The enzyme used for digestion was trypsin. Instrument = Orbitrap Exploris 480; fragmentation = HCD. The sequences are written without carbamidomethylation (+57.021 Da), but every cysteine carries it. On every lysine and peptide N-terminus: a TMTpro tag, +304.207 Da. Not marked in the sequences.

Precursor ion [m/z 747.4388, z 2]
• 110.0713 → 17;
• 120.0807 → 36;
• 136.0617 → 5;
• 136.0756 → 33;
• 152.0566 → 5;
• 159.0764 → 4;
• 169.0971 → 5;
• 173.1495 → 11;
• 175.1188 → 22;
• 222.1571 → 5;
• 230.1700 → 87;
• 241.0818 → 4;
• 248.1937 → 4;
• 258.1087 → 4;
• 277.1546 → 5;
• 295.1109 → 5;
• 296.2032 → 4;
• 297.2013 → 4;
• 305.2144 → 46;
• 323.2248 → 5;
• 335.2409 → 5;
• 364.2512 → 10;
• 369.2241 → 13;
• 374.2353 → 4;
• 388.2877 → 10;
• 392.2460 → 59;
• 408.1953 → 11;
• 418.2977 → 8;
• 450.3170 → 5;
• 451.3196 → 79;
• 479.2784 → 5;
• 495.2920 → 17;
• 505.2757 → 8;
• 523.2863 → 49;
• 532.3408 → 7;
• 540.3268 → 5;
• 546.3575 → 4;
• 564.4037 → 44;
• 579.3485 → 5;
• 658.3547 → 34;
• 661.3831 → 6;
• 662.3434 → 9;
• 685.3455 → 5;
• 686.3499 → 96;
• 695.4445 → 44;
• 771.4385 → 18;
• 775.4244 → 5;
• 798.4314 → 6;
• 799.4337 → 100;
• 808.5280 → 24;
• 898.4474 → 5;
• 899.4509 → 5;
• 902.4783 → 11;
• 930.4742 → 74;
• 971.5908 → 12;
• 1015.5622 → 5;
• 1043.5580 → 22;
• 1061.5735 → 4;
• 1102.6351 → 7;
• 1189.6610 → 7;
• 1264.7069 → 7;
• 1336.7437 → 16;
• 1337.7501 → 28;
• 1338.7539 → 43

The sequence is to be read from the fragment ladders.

With m/z 747.4388 and charge 2+, the precursor has a neutral mass of 1492.863 Da.

y-ion ladder, read starting at the C-terminus, from H2O plus a proton (19.018):
y1 451.3196: +432.3018 = K(+304.21)
y2 564.4037: +113.0841 = L/I
y3 695.4445: +131.0408 = M
y4 808.5280: +113.0835 = L/I
y5 971.5908: +163.0628 = Y
y6 1102.6351: +131.0443 = M
What remains between the final y ion and the whole peptide (MH+)? 391.24 = S with the terminal +304.21

b series, N-terminal residue first, counted from a proton (1.007):
b1 392.2460: +391.2387 = S with the terminal +304.21
b2 523.2863: +131.0403 = M
b3 686.3499: +163.0636 = Y
b4 799.4337: +113.0838 = L/I
b5 930.4742: +131.0405 = M
b6 1043.5580: +113.0838 = L/I
End of the b ladder to MH+ - H2O: 432.30 = K(+304.21)

The peptide that matches is SMYLMIK, with a calculated mass of 1492.864 Da. Note that the steps do not separate L from I.

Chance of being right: 99%
Interpreted peaks:
imm(Y)	136.0756
internal YL	277.1546
internal MY	295.1109
cleaved tag	305.2144
a(1)	364.2512
b(1)	392.2460
internal MYL	408.1953
y(1)	451.3196
a(2)	495.2920
b(2)-H2O	505.2757
b(2)	523.2863
y(2)	564.4037
a(3)	658.3547
b(3)	686.3499
y(3)	695.4445
a(4)	771.4385
b(4)	799.4337
y(4)	808.5280
a(5)	902.4783
b(5)	930.4742
y(5)	971.5908
a(6)	1015.5622
b(6)	1043.5580
y(6)	1102.6351